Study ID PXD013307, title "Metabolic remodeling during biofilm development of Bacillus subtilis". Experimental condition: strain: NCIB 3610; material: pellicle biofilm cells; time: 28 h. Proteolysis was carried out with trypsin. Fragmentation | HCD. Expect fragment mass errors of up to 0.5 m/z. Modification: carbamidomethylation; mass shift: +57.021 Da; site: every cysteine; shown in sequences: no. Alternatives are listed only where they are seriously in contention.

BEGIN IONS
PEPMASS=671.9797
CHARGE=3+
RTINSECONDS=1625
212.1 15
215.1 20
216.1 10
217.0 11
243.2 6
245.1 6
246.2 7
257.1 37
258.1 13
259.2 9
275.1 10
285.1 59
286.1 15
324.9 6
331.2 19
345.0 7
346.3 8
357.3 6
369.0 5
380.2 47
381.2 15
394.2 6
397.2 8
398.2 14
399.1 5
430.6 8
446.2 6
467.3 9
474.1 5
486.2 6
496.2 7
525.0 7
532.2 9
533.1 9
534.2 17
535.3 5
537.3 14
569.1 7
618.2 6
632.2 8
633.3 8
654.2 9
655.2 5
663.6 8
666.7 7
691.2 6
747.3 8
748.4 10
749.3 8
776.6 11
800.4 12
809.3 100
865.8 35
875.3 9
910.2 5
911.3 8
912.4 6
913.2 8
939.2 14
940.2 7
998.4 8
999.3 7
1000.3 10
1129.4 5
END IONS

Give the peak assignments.
  331.2 y(2) +RR
  246.2 y(3)++ +C
  691.2 y(5) +AE
  346.3 y(5)++
  525.0 y(8)++ +DLE
  809.3 y(14)++
  865.8 y(15)++ +I
  939.2 y(16)++ +F
  285.1 b(2) +HF
  398.2 b(3) +I
  380.2 b(3)-H2O
  532.2 b(10)-H2O++
  911.3 b(16)-H2O++
  257.1 a(2)
  467.3 y(7)++ or a(4)
  381.2 b(3)-H2O iso1

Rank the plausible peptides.
HFIPNGNADDLEAECRR, 99%

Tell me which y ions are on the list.
y2, y3, y5, y8, y14, y15 and y16.

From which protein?
Glucosamine-6-phosphate deaminase 1 (nagB, O35000), residues 99 to 115.

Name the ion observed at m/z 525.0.
The peak at m/z 525.0 is assigned to y(8)++, which represents the last 8 residues (DLEAECRR), charge 2+.

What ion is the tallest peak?
That peak, m/z 809.3, is y(14)++: the last 14 residues (PNGNADDLEAECRR), charge 2+.